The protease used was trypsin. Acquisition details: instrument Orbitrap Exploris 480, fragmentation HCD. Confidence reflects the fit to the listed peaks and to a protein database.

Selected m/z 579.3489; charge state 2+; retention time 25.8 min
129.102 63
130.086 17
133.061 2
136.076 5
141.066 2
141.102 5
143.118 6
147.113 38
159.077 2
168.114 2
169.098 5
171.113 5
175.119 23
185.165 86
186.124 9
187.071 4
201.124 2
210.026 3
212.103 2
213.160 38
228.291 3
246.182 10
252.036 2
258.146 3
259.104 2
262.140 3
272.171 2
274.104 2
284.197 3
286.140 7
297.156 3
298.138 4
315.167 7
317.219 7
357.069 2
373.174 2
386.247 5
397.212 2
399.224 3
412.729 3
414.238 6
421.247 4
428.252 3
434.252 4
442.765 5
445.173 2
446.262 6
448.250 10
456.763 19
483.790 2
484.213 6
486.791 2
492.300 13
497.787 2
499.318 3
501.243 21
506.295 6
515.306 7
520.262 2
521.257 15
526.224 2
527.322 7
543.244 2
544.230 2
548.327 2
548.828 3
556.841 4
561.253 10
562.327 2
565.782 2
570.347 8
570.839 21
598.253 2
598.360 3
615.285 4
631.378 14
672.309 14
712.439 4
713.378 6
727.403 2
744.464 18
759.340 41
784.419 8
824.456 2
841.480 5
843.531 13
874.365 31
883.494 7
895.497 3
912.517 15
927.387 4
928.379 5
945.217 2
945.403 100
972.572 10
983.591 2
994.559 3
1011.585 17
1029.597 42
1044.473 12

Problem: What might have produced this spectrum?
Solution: KGEVIK[Carbamidomethyl]EAVK
Reliability: fairly high, 90%

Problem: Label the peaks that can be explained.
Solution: 129.102 is y1-H2O; 130.086 is y1-NH3; 147.113 is y1; 168.114 is b2-H2O; 169.098 is b2-NH3; 186.124 is b2; 246.182 is y2; 286.140 is int GEV; 297.156 is b3-H2O; 298.138 is b3-NH3; 315.167 is b3; 317.219 is y3; 397.212 is b4-NH3; 399.224 is int GEVI; 412.729 is b7-NH3^2; 414.238 is b4; 421.247 is b7^2; 428.252 is y4-H2O; 446.262 is y4; 448.250 is b8-NH3^2; 456.763 is b8^2; 486.791 is y8^2; 497.787 is b9-NH3^2; 506.295 is b9^2; 515.306 is y9^2; 527.322 is b5; 570.347 is precursor-H2O^2; 570.839 is precursor-NH3^2; 631.378 is y5; 712.439 is b6; 744.464 is y6; 824.456 is b7-NH3; 841.480 is b7; 843.531 is y7; 895.497 is b8-NH3; 912.517 is b8; 972.572 is y8; 983.591 is a9; 994.559 is b9-NH3; 1011.585 is b9; 1029.597 is y9